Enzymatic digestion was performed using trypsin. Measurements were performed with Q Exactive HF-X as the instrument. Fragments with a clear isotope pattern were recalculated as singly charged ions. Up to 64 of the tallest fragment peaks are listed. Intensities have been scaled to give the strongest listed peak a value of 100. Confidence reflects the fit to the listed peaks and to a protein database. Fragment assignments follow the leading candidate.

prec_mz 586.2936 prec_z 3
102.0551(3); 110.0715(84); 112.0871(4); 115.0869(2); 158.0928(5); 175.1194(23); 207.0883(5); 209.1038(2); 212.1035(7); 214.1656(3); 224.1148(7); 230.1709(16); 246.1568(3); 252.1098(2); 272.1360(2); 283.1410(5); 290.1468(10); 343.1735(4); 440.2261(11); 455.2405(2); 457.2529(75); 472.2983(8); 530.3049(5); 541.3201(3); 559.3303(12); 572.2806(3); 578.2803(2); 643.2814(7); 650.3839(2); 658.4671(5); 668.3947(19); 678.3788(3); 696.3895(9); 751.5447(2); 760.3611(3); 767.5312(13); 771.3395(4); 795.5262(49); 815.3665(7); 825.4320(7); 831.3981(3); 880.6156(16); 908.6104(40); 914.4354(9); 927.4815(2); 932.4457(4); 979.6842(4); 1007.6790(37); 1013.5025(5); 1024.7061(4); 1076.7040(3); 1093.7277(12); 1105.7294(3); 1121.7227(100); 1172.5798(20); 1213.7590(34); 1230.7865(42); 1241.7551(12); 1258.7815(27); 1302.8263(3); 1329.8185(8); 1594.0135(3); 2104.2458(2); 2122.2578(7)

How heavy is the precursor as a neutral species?
Take the m/z, subtract 1.00728, multiply what remains by 3, and you get 1755.859 Da.

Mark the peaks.
102.0551 (Imm-E) | 110.0715 (Imm-H) | 112.0871 (Imm-R-NH3) | 158.0928 (y1-NH3) | 175.1194 (y1) | 230.1709 (whole tag) | 272.1360 (y2-H2O) | 290.1468 (y2) | 472.2983 (b2) | 541.3201 (b3-H2O) | 559.3303 (b3) | 668.3947 (a4) | 678.3788 (b4-H2O) | 696.3895 (b4) | 760.3611 (y6) | 825.4320 (b5) | 831.3981 (y7) | 914.4354 (y8-H2O) | 932.4457 (y8)

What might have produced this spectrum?
[+229.1629]-IESHETANLQDDR
Match probability: 99%

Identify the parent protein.
PHD finger protein 3 (PHF3, Q92576), residues 459 to 471.